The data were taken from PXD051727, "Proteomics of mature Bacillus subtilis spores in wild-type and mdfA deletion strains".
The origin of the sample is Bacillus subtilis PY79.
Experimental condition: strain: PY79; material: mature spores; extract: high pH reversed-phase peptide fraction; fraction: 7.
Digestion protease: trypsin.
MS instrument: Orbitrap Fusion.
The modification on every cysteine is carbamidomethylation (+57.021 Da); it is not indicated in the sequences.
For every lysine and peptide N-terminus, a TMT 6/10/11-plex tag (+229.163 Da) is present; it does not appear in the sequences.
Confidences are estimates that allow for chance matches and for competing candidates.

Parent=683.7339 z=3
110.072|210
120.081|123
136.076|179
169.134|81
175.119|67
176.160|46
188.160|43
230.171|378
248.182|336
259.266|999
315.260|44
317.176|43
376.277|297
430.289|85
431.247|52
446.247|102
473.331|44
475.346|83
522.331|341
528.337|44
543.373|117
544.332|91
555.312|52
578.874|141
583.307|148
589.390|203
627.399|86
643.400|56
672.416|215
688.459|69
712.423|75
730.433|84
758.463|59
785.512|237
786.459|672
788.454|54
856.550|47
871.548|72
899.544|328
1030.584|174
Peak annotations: y1 (376.277) | y2 (475.346) | y3 (589.390) | y4 (688.459) | y5 (785.512) | y6 (856.550) | b2 (430.289) | b3 (543.373) | b4 (672.416) | b5 (786.459) | b6 (899.544) | b7 (1030.584) | a5 (758.463) | a6 (871.548) | imm. Y (136.076) | cleaved tag (230.171)
Ranked matches:
1. TVLENIMYAPVNVK (confident)
PTMs: only the fixed ones
Monoisotopic mass: 2048.1746 Da
Explained intensity: 49%
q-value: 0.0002
Source protein: Arginine transport ATP-binding protein ArtM (artM, P54537)
Protein positions: 93-106
Species: Bacillus subtilis
Observed mass: 2048.180 Da
Order not shown by the fragments: T1-V2